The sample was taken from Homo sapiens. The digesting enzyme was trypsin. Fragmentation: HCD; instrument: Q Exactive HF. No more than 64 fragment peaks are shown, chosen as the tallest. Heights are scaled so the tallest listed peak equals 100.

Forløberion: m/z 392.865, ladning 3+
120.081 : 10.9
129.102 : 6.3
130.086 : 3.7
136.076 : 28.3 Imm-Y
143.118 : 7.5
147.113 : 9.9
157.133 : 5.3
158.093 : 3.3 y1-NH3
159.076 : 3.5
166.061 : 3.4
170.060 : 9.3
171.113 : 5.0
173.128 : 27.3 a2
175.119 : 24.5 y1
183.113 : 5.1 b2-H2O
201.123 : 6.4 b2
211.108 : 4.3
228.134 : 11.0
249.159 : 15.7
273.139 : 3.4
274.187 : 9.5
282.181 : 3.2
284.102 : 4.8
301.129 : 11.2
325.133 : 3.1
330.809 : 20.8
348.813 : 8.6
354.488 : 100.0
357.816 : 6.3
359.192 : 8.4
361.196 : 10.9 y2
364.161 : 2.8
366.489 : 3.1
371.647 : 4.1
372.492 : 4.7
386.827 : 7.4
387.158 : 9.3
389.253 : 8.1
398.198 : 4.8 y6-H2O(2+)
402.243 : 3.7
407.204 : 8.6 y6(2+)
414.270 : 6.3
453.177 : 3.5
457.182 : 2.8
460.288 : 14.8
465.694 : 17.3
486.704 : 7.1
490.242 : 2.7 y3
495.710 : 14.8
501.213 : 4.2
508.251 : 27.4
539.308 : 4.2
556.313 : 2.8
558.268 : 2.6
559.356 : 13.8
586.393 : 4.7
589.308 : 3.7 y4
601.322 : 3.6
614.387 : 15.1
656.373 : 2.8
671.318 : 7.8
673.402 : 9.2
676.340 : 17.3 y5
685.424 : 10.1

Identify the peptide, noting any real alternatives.
SLYHSVEWR
Confidence: 0.99
Lower-ranked matches: none found

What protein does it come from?
Procollagen galactosyltransferase 1 (COLGALT1, Q8NBJ5), residues 110 to 118.

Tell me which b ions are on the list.
b2.

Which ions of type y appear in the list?
y1, y2, y3, y4, y5 and y6.

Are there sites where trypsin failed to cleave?
Missed sites: 0.